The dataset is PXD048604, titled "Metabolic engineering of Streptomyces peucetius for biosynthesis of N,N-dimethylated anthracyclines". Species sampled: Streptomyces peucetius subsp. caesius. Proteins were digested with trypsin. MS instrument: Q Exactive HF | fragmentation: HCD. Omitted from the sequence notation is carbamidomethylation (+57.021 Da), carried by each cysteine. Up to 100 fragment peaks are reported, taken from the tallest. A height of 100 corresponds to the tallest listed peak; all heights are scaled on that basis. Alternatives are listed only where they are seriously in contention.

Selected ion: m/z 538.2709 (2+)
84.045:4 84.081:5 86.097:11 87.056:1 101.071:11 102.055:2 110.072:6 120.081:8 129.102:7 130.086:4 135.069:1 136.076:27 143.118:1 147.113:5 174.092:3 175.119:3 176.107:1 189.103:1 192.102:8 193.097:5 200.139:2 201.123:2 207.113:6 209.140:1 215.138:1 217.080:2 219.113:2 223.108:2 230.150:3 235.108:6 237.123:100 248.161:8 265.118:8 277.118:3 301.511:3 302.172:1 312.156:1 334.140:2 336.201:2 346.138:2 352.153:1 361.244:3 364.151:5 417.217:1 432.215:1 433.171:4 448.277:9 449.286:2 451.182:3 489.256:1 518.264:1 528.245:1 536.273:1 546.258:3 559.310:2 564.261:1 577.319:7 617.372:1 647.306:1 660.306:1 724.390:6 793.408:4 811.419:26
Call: TYSFESLTK
Match confidence: 99%
PTMs: none | Molecular formula: C49H74N10O17 | Matched intensity: 79% | Backbone bonds with an ion: 7 of 8 | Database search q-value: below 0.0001
Peaks accounted for: [(237.123, "a2"), (136.076, "imm. Y"), (811.419, "y7"), (86.097, "imm. L/I"), (448.277, "y4"), (265.118, "b2"), (248.161, "y2"), (120.081, "imm. F"), (129.102, "y1-H2O"), (577.319, "y5"), (207.113, "int. SF-CO"), (724.390, "y6"), (235.108, "int. SF"), (147.113, "y1"), (364.151, "int. SFE"), (84.081, "imm. K-NH3"), (130.086, "y1-NH3"), (84.045, "imm. E-H2O"), (793.408, "y7-H2O"), (451.182, "int. SFES"), (361.244, "y3"), (230.150, "y2-H2O"), (277.118, "int. FE"), (559.310, "y5-H2O"), (201.123, "int. SL"), (334.140, "b3-H2O"), (102.055, "imm. E"), (346.138, "int. SFE-H2O"), (217.080, "int. ES"), (302.172, "int. SLT"), (352.153, "b3"), (215.138, "int. LT")]